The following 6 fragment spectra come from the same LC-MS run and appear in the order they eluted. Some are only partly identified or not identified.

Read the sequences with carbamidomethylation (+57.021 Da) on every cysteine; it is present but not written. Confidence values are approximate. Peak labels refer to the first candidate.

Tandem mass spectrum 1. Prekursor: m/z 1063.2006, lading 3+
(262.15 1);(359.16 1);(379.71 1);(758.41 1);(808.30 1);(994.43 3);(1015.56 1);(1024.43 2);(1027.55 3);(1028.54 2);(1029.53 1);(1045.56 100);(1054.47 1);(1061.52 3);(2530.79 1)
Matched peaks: 1045.56 y10; 1027.55 y10-H2O; 1028.54 y10-NH3
Suggested sequence: N[Deamidated]KDHGMLSAAASLGM[Oxidation]ILLWDVDGGLTQIDK picked at isotope +1, 40%; else RSDWLSM[Oxidation]VLRTAGVEEAFGSEVSVRPHR, 5%

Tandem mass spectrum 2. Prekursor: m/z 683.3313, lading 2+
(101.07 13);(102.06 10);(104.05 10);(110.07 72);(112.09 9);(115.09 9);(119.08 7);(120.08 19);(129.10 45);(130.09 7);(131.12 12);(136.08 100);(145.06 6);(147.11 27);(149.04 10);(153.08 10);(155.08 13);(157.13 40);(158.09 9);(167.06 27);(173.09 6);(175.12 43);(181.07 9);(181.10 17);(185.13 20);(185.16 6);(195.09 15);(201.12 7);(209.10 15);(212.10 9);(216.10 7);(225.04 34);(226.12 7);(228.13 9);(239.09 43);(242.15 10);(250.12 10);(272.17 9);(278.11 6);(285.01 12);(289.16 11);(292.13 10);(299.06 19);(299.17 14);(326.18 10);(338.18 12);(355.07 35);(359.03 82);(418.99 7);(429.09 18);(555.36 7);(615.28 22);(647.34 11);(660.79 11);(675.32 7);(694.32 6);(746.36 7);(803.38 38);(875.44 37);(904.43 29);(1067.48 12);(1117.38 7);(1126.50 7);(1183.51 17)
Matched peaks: 175.12 y1 +R; 675.32 y6; 746.36 y7 +A; 803.38 y8 +G; 904.43 y9 +T; 1067.48 y10 +Y; 185.13 b2 +AI; 299.17 b3 +N; 158.09 y1-NH3; 326.18 y3-NH3; 157.13 a2; 216.10 internal GAS; 104.05 imm M; 112.09 imm R-NH3; 136.08 imm Y
Suggested sequence: AINYTGASMNPAR, 99%
Chemical formula: C57H92N18O19S; Error: -1.9 ppm; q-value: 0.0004; Taxon: Homo sapiens

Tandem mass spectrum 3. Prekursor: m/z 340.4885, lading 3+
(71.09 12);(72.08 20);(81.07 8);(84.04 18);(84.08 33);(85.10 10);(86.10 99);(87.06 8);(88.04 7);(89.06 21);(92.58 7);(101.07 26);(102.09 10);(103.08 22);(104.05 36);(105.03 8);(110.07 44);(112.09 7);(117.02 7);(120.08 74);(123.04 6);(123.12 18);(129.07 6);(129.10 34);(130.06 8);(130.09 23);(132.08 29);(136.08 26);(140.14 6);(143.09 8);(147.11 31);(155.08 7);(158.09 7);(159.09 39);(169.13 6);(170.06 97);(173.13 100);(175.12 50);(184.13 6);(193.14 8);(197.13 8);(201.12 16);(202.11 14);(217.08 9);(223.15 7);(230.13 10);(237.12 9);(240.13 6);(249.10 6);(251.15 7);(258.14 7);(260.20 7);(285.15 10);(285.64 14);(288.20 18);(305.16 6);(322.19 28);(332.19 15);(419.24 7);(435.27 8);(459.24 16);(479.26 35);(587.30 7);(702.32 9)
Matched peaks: 175.12 y1 +R; 322.19 y2 +F; 459.24 y3 +H; 230.13 y3 2+; 587.30 y4 +Q; 158.09 y1-NH3; 305.16 y2-NH3; 285.64 y4-NH3 2+; 84.04 imm Q-NH3; 88.04 imm D; 101.07 imm Q; 104.05 imm M; 110.07 imm H; 112.09 imm R-NH3; 120.08 imm F; 159.09 imm W
Suggested sequence: WMDQHFR, 90%
Chemical formula: C46H62N14O11S; Error: -0.6 ppm; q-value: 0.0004; Taxon: Homo sapiens

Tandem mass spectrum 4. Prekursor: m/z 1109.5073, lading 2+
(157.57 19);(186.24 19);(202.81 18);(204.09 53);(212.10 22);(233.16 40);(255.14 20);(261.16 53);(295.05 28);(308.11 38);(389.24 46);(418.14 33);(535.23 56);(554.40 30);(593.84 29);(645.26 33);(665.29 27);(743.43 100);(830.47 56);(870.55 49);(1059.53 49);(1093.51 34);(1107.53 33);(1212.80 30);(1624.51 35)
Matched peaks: 389.24 y3 +LEK; 743.43 y7; 830.47 y8 +S; 261.16 b2 +LF; 233.16 a2; 418.14 internal CEQ
Suggested sequence: LFCEQGDGGTEGHSPSGILEK, 60%

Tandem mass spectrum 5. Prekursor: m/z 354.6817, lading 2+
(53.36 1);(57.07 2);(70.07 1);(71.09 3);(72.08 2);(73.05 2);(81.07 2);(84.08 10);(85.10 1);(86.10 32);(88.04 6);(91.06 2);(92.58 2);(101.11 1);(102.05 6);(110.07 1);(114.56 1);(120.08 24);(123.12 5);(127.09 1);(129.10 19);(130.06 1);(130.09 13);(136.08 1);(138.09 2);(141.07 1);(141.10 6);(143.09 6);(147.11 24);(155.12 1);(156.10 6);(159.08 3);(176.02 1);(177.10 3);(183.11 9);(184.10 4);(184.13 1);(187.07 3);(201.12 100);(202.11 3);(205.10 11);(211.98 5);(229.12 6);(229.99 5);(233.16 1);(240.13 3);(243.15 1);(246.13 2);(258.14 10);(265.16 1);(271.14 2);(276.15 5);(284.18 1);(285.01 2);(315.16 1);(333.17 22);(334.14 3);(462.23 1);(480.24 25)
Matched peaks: 265.16 y2 +VF; 201.12 b2 +SI; 258.14 b3 +G; 315.16 b4 +G; 183.11 b2-H2O; 240.13 b3-H2O; 159.08 internal GE-CO; 187.07 internal GE; 229.12 internal EV; 72.08 imm V; 86.10 imm L/I; 102.05 imm E; 120.08 imm F
Suggested sequence: SIGGEVF, 70%; else SIGESSK picked at isotope +1, 5%

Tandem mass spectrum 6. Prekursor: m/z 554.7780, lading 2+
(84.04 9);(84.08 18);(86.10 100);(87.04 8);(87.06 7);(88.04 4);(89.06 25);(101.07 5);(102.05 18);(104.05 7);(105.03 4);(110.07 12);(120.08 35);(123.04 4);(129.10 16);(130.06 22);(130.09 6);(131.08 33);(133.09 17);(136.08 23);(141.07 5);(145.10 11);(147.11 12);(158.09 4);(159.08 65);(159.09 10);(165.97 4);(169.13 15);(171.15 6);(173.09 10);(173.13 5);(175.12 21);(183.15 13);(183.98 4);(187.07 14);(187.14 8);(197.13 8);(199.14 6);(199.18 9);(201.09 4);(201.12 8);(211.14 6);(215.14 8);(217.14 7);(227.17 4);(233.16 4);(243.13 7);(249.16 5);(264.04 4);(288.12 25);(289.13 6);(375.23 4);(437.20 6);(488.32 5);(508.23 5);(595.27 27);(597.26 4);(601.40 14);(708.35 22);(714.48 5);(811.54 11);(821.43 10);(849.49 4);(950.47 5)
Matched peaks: 175.12 y1 +R; 437.20 y3 +MM; 508.23 y4 +A; 595.27 y5 +S; 708.35 y6 +L; 821.43 y7 +L; 950.47 y8 +E; 159.08 b2 +SA; 288.12 b3 +E; 158.09 y1-NH3; 289.13 y2-NH3; 141.07 b2-H2O; 131.08 a2; 173.09 internal AE-CO; 173.13 internal LS-CO; 199.18 internal LL-CO; 201.09 internal AE; 201.12 internal LS; 215.14 internal EL-CO; 227.17 internal LL; 243.13 internal EL; 84.04 imm E-H2O; 86.10 imm L/I; 102.05 imm E; 104.05 imm M
Suggested sequence: SAELLSAMMR, 99%
Chemical formula: C45H81N13O15S2; Error: -0.2 ppm; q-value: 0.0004; Taxon: Homo sapiens

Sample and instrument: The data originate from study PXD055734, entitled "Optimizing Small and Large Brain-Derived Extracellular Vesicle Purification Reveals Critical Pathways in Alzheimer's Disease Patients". Species sampled: Homo sapiens. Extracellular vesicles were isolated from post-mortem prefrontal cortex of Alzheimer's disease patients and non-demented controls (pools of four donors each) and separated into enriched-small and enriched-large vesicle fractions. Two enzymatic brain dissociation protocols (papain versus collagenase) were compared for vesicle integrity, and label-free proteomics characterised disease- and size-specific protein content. Conditions of this sample: material: brain-derived extracellular vesicles (prefrontal cortex, post-mortem); clinical group: Alzheimer's disease; extract: enriched-large extracellular vesicles; brain dissociation enzyme: collagenase. Proteolysis: trypsin. Run on Q Exactive, fragmented with HCD.